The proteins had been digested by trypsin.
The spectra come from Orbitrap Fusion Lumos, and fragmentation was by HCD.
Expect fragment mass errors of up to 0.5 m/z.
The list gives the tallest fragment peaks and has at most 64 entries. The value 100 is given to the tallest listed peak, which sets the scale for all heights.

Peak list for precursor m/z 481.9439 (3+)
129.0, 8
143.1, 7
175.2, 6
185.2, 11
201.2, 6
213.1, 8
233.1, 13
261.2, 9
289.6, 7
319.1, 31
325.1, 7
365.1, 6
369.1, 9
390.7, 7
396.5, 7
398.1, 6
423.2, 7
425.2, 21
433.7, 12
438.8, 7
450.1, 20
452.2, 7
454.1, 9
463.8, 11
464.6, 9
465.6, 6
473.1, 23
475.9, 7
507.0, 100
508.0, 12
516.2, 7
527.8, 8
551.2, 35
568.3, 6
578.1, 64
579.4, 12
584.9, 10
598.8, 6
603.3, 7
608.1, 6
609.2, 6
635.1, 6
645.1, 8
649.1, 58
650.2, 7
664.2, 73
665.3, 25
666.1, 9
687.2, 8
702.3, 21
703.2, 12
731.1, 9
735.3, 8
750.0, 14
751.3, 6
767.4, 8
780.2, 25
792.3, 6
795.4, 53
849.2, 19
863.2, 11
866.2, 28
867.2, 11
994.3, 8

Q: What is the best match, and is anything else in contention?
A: KPILVIMAAGMGSR 99%

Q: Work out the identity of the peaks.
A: 319.1 = y3 | 450.1 = y4 | 507.0 = y5 | 578.1 = y6 | 289.6 = y6 2+ | 649.1 = y7 | 325.1 = y7 2+ | 780.2 = y8 | 390.7 = y8 2+ | 452.2 = b4 | 551.2 = b5 | 664.2 = b6 | 795.4 = b7 | 398.1 = b7 2+ | 433.7 = b8 2+ | 635.1 = b13 2+ | 508.0 = y5 isotope | 650.2 = y7 isotope | 665.3 = b6 isotope

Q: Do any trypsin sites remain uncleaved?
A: The peptide contains none.

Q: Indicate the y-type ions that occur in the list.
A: y3, y4, y5, y6, y7 and y8.

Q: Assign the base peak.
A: m/z 507.0 is y5: the last 5 residues (GMGSR), charge 1+.

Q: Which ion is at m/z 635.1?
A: The ion b13 2+ accounts for m/z 635.1: the first 13 residues (KPILVIMAAGMGS), charge 2+.